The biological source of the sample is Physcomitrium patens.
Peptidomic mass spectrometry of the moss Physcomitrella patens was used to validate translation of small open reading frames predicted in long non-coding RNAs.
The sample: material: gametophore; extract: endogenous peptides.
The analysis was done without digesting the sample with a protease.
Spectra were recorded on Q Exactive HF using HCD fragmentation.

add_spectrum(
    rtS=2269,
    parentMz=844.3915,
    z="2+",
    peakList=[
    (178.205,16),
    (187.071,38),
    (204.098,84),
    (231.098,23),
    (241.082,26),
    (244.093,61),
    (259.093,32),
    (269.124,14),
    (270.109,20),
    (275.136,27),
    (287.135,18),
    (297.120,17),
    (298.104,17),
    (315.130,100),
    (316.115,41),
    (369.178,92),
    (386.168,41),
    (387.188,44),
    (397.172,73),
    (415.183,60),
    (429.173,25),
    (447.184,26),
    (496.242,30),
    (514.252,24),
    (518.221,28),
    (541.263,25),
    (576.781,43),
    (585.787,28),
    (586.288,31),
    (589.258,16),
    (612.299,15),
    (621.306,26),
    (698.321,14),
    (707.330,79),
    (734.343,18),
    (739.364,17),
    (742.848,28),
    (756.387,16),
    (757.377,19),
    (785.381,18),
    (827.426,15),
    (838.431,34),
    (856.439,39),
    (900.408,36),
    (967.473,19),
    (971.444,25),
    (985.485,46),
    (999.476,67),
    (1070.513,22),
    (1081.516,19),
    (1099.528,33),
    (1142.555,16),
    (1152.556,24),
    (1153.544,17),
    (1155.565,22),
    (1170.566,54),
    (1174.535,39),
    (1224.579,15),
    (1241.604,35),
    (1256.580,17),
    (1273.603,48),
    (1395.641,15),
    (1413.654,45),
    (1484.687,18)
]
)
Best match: EEGVVDKVENAAGDAAN, secure
Mods: none; Elemental formula: C68H110N20O30; Calculated monoisotopic mass: 1686.7697 Da; Precursor error: -0.7 ppm; Observed mass: 1686.768 Da
Ions assigned: y2+ (204.098), y3+ (275.136), y5+ (447.184), y6+ (518.221), y7+ (589.258), y12+ (1174.535), y13+ (1273.603), b2+ (259.093), b3+ (316.115), b4+ (415.183), b5+ (514.252), b7+ (757.377), b8+ (856.439), b9+ (985.485), b10+ (1099.528), b11+ (1170.566), b11++ (585.787), b12+ (1241.604), b12++ (621.306), b14+ (1413.654), b14++ (707.330), b15+ (1484.687), b15++ (742.848), y2-NH3+ (187.071), y5-H2O+ (429.173), y13-NH3+ (1256.580), b2-H2O+ (241.082), b3-H2O+ (298.104), b4-H2O+ (397.172), b5-H2O+ (496.242), b7-H2O+ (739.364), b8-H2O+ (838.431), b9-H2O+ (967.473), b10-H2O+ (1081.516), b10-H2O++ (541.263), b11-H2O+ (1152.556), b11-NH3+ (1153.544), b11-H2O++ (576.781), b12-NH3+ (1224.579), b12-H2O++ (612.299), b14-H2O+ (1395.641), b14-H2O++ (698.321), a2+ (231.098), a4+ (387.188), internal EN (244.093), internal ENA-H2O (297.120), internal ENA (315.130), internal ENAA (386.168), b11++ isotope (586.288)